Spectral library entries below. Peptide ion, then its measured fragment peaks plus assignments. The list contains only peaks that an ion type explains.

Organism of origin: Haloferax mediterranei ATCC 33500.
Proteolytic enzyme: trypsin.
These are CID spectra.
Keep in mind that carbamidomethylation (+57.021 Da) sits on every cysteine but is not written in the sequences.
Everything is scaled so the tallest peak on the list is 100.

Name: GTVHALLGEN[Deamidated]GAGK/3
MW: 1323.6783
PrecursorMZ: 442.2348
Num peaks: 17
72.080 29 immonium V
74.059 19 y_1++
86.096 100 immonium L/I
102.054 15 immonium E
159.077 17 b_2
187.107 13 y_2-NH3
204.134 15 y_2
317.147 16 y_7++
332.189 16 y_4
430.726 14 b_9-H2O++
447.219 71 y_5
576.262 14 y_6
579.325 33 b_6
583.808 26 y_12++
615.272 13 y_7-H2O
633.285 31 y_7
692.414 12 b_7
Confidence: firm, 98%

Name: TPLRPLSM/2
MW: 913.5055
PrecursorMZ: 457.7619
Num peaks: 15
60.044 22 immonium S
70.064 100 immonium P
74.060 53 a_1
86.095 32 immonium L/I
150.057 57 y_1
171.113 26 a_2
237.090 92 y_2
312.192 22 b_3
383.235 23 b_7++
407.239 68 y_7++
447.229 26 y_4
468.284 24 b_4
678.426 39 b_6
716.407 19 y_6
813.470 21 y_7
Confidence: firm, 98%